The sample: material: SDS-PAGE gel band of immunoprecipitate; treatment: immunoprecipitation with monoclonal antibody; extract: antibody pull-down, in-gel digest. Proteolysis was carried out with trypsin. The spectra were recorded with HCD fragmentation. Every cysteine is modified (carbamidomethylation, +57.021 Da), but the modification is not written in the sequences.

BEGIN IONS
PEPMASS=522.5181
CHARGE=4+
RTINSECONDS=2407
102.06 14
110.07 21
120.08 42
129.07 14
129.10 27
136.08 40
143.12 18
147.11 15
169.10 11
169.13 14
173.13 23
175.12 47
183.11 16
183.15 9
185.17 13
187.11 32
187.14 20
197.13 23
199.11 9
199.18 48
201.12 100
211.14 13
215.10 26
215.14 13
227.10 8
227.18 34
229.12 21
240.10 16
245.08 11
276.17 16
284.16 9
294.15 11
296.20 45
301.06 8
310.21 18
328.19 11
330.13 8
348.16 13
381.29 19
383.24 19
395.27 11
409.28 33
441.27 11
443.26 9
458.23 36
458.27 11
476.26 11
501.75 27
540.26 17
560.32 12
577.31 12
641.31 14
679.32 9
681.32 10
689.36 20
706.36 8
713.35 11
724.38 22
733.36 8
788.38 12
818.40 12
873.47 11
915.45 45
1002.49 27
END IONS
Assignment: LLVDVDESTLSPEEQKER
Conf.: strong, 90%
Modifications: none; Theoretical neutral mass: 2086.0430 Da; Precursor mass error: +0.1 ppm; Matched intensity: 28%; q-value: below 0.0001; Residues the ladder does not order: V3-D4, V5-L10, Q15-E17
Annotated peaks: E immonium at 102.06, y1 at 175.12, a2 at 199.18, b2 at 227.18, int(LVD) at 328.19, int(DVD) at 330.13, b4 at 441.27, y7++ at 458.23, y8++ at 501.75, y4 at 560.32, y5 at 689.36, y6 at 818.40, y7 at 915.45, y8 at 1002.49